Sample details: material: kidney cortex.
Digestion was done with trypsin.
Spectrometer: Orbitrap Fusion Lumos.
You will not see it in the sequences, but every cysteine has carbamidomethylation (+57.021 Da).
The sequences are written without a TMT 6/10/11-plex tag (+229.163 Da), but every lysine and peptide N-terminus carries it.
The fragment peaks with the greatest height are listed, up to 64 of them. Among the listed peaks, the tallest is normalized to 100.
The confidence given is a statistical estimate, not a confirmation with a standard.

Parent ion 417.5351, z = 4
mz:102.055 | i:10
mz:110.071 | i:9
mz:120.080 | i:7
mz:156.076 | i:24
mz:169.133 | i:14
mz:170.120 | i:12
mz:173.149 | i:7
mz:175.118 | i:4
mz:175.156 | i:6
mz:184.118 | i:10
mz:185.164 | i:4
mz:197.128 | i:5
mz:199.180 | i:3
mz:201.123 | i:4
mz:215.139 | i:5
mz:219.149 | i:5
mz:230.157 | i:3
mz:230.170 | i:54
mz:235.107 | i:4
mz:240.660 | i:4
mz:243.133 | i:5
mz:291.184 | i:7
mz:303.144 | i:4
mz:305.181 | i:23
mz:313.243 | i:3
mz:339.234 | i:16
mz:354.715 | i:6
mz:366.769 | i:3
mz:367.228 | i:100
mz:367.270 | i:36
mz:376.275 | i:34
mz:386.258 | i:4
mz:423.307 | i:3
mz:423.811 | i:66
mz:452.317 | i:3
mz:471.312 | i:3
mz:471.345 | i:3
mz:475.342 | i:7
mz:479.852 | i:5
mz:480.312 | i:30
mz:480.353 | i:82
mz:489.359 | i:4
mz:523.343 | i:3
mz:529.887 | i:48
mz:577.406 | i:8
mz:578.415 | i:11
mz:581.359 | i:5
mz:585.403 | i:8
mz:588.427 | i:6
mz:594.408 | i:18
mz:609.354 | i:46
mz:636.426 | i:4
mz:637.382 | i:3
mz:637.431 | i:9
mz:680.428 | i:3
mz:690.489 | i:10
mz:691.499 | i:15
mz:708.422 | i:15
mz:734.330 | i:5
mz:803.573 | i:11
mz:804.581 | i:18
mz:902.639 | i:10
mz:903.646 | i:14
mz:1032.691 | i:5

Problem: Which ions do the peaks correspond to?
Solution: 376.275 -> y1 | 367.270 -> y2 2+ | 423.811 -> y3 2+ | 480.353 -> y4 2+ | 529.887 -> y5 2+ | 594.408 -> y6 2+ | 367.228 -> b1 | 184.118 -> b1 2+ | 480.312 -> b2 | 240.660 -> b2 2+ | 609.354 -> b3 | 305.181 -> b3 2+ | 708.422 -> b4 | 354.715 -> b4 2+ | 585.403 -> y6-H2O 2+ | 339.234 -> a1 | 452.317 -> a2 | 581.359 -> a3 | 680.428 -> a4 | 215.139 -> int. LE-CO | 243.133 -> int. LE | 471.345 -> int. IK | 102.055 -> immonium E | 110.071 -> immonium H | 230.170 -> tag ion

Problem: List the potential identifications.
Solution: HLEVLIKK (prob. 99%)

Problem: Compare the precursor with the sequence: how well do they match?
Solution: With a calculated m/z of 417.5351, the error comes to -0.1 ppm.